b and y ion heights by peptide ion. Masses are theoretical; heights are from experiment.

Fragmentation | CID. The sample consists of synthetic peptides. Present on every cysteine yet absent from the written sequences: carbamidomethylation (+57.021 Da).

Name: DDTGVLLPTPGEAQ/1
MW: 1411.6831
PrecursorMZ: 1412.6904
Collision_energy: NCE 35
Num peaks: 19
404.1776 1 y4
488.1987 3 b5
501.2303 495 y5
601.2828 15 b6
602.2780 15 y6
699.3308 999 y7
714.3668 89 b7
811.4196 13 b8
812.4149 325 y8
912.4673 93 b9
925.4989 147 y9
1009.5201 3 b10
1024.5674 14 y10
1066.5415 16 b11
1081.5887 31 y11
1182.6365 27 y12
1195.5841 140 b12
1266.6212 257 b13
1297.6635 7 y13

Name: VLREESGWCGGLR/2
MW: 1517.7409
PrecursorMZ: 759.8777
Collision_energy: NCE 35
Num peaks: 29
213.1598 16 b2
288.2030 92 y2
345.2245 43 y3
369.2609 201 b3
386.2034 94 b7^2
402.2459 138 y4
403.1923 27 y7^2
479.2431 34 b8^2
498.3035 328 b4
511.2296 25 y9^2
559.2584 54 b9^2
562.2766 237 y5
575.7509 81 y10^2
587.7691 69 b10^2
616.2798 38 b11^2
627.3461 671 b5
710.3435 95 y12^2
714.3781 729 b6
748.3559 158 y6
771.3995 62 b7
805.3774 308 y7
892.4094 999 y8
957.4789 360 b8
1021.4520 401 y9
1117.5095 143 b9
1150.4946 587 y10
1174.5310 96 b10
1231.5525 188 b11
1344.6365 226 b12

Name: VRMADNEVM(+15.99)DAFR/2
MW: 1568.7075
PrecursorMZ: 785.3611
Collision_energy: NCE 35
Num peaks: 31
256.1768 19 b2
322.1874 15 y2
344.1658 1 b6^2
387.2173 13 b3
393.2245 486 y3
442.2025 4 y7^2
458.2213 30 b8^2
458.2544 30 b4
499.2240 1 y8^2
508.2514 31 y4
531.7390 5 b9^2
573.2814 999 b5
589.2524 16 b10^2
592.2560 9 y10^2
624.7710 8 b11^2
655.2868 26 y5
657.7763 20 y11^2
687.3243 24 b6
698.3052 12 b12^2
735.8268 65 y12^2
816.3669 113 b7
883.3978 21 y7
915.4353 42 b8
997.4407 639 y8
1062.4707 27 b9
1112.4677 35 y9
1177.4977 371 b10
1183.5048 22 y10
1248.5348 42 b11
1314.5453 77 y11
1395.6031 49 b12

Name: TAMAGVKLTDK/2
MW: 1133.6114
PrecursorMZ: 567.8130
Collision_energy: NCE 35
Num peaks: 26
173.0921 58 b2
262.1397 65 y2
304.1326 133 b3
330.1809 17 b7^2
352.2211 1 y6^2
363.1874 103 y3
375.1697 84 b4
380.7318 50 y7^2
416.2504 149 y8^2
432.1911 38 b5
437.2468 14 b9^2
476.2715 202 y4
481.7706 999 y9^2
494.7602 53 b10^2
517.2892 203 y10^2
531.2595 98 b6
604.3665 225 y5
659.3545 35 b7
703.4349 155 y6
760.4564 622 y7
772.4386 82 b8
831.4935 566 y8
873.4863 82 b9
962.5339 305 y9
988.5132 276 b10
1033.5710 13 y10

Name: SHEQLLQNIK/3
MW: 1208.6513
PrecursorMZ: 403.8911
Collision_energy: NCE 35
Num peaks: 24
147.1128 25 y1
225.0982 7 b2
241.6033 12 b4^2
251.6528 44 y4^2
260.1969 23 y2
298.1454 155 b5^2
308.1949 170 y5^2
354.1408 14 b3
354.6874 830 b6^2
364.7369 54 y6^2
374.2398 90 y3
418.7167 26 b7^2
475.7382 61 b8^2
482.1994 126 b4
493.2875 66 y8^2
502.2984 999 y4
532.2802 60 b9^2
561.8170 7 y9^2
595.2834 373 b5
615.3824 259 y5
708.3675 33 b6
728.4665 9 y6
836.4261 2 b7
950.4690 3 b8

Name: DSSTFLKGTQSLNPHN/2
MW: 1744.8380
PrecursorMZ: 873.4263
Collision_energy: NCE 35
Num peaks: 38
270.1197 48 y2
290.0983 4 b3
367.1725 215 y3
391.1460 12 b4
469.2349 15 b9^2
481.2154 48 y4
484.2332 40 y9^2
533.2642 17 b10^2
538.2144 53 b5
548.2807 30 y10^2
594.2994 90 y5
604.8228 59 y11^2
633.3223 76 b12^2
651.2985 103 b6
678.3569 53 y12^2
681.3315 126 y6
690.3437 52 b13^2
728.8808 94 y13^2
738.8701 171 b14^2
772.3968 57 y14^2
779.3934 76 b7
807.3995 893 b15^2
809.3900 142 y7
815.9128 999 y15^2
836.4149 172 b8
910.4377 85 y8
937.4625 71 b9
967.4592 388 y9
1065.5211 88 b10
1095.5542 243 y10
1152.5531 38 b11
1208.6382 90 y11
1265.6372 104 b12
1355.7067 27 y12
1379.6802 297 b13
1456.7543 7 y13
1476.7329 15 b14
1613.7919 4 b15

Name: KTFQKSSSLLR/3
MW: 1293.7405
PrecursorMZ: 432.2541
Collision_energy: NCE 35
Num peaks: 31
175.1190 47 y1
189.1128 1 b3^2
201.1472 6 y3^2
230.1499 14 b2
244.6632 7 y4^2
253.1421 3 b4^2
288.1792 68 y5^2
288.2030 68 y2
317.1896 18 b5^2
331.6952 33 y6^2
360.7056 42 b6^2
377.2183 34 b3
395.7427 52 y7^2
401.2871 78 y3
404.2216 42 b7^2
447.7376 3 b8^2
459.7720 44 y8^2
488.3191 234 y4
504.2797 16 b9^2
505.2769 39 b4
533.3062 281 y9^2
560.8217 12 b10^2
575.3511 432 y5
583.8300 999 y10^2
633.3719 134 b5
662.3832 221 y6
720.4039 3 b6
790.4781 50 y7
807.4359 1 b7
918.5367 11 y8
1007.5520 1 b9